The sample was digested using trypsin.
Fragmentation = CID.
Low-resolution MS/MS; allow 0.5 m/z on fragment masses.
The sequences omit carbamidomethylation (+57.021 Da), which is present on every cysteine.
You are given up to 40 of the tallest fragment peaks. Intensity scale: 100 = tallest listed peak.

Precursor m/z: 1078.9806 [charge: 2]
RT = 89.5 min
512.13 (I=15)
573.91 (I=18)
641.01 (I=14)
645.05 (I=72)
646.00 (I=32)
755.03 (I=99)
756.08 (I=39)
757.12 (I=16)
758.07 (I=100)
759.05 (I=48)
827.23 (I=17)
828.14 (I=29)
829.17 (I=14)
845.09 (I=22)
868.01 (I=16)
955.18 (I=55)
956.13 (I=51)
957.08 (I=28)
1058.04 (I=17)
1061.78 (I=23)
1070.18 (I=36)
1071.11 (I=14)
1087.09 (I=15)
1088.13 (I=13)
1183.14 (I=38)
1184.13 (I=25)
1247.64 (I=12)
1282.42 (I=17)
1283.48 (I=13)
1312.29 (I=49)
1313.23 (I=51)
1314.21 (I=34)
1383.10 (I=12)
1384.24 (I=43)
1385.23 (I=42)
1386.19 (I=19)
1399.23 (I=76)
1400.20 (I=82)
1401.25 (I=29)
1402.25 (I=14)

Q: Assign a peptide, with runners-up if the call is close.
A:
1. [-17.0265]-QAFDEAISELDSLNEDSYK (secure)

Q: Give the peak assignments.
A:
ion	m/z
y4+	512.13
y5+	641.01
y6+	755.03
y7+	868.01
y8+	955.18
y9+	1070.18
y10+	1183.14
y11+	1312.29
y12+	1399.23
b5+	573.91
b6+	645.05
b7+	758.07
b8+	845.09
b10+	1087.09
b8-H2O+	827.23
b8-NH3+	828.14
b6+ 13C	646.00
y6+ 13C	756.08
b7+ 13C	759.05
b8-NH3+ 13C	829.17
y9+ 13C	1071.11
b10+ 13C	1088.13
y10+ 13C	1184.13
y11+ 13C	1313.23
y12+ 13C	1400.20

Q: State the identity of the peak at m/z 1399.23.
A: The signal at m/z 1399.23 is annotated y12+: the last 12 residues (SELDSLNEDSYK), charge 1+.

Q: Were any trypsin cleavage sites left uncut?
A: None were missed.

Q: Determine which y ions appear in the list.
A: y4, y5, y6, y7, y8, y9, y10, y11 and y12.